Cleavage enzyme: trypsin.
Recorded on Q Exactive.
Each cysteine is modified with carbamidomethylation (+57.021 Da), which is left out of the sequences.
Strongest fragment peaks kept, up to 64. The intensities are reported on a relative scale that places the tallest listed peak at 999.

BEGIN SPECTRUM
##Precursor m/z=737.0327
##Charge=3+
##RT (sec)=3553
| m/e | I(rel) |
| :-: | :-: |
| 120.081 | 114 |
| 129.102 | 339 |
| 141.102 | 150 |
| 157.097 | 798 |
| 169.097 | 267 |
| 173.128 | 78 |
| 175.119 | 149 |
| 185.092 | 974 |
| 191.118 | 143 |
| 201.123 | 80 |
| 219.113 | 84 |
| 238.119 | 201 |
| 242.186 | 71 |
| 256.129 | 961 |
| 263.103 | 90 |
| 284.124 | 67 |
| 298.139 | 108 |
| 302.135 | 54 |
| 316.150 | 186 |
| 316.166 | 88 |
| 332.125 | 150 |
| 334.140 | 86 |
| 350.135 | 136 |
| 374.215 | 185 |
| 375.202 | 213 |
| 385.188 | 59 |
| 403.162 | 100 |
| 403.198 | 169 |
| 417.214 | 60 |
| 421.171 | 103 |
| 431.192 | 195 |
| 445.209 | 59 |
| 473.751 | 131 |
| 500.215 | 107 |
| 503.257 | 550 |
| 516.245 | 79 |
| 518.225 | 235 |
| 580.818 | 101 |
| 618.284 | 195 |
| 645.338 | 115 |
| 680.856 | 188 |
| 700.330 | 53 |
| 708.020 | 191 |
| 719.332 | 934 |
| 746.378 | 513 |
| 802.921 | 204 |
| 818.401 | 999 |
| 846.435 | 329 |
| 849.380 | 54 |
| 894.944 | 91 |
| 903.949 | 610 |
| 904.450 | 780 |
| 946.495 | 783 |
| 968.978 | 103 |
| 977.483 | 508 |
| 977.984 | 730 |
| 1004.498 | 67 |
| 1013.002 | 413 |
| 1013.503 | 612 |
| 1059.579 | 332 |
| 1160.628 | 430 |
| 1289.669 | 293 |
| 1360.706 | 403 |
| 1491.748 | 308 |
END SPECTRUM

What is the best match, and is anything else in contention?
SPAFDSIMAETLKVTDEAQR (confidence 0.99)

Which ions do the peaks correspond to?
[(120.081, "F immonium"), (141.102, "int(PA-CO)"), (157.097, "a2"), (169.097, "int(PA)"), (173.128, "int(SI-CO)"), (175.119, "y1"), (185.092, "b2"), (191.118, "int(AF-CO)"), (201.123, "int(SI)"), (219.113, "int(AF)"), (238.119, "b3-H2O"), (242.186, "int(LK)"), (256.129, "b3"), (263.103, "int(FD)"), (284.124, "int(AET-H2O)"), (298.139, "int(DSI-H2O)"), (302.135, "int(AET)"), (316.150, "int(DSI)"), (316.166, "int(PAF)"), (332.125, "int(MAE)"), (334.140, "int(AFD)"), (350.135, "int(FDS)"), (374.215, "y3"), (375.202, "a4"), (385.188, "b4-H2O"), (403.198, "b4"), (421.171, "int(AFDS)"), (431.192, "int(PAFD)"), (445.209, "int(IMAE)"), (473.751, "y8^2"), (500.215, "b5-H2O"), (503.257, "y4"), (518.225, "b5"), (580.818, "y10^2"), (618.284, "y5"), (645.338, "y11^2"), (680.856, "y12^2"), (700.330, "b7-H2O"), (708.020, "y19^3"), (719.332, "y6"), (746.378, "y13^2"), (802.921, "y14^2"), (818.401, "y7"), (846.435, "y15^2"), (849.380, "b8"), (894.944, "y16-H2O^2"), (903.949, "y16^2"), (904.450, "y16^2 iso1"), (946.495, "y8"), (968.978, "y17-NH3^2"), (977.483, "y17^2"), (977.984, "y17^2 iso1"), (1013.002, "y18^2"), (1013.503, "y18^2 iso1"), (1059.579, "y9"), (1160.628, "y10"), (1289.669, "y11"), (1360.706, "y12"), (1491.748, "y13")]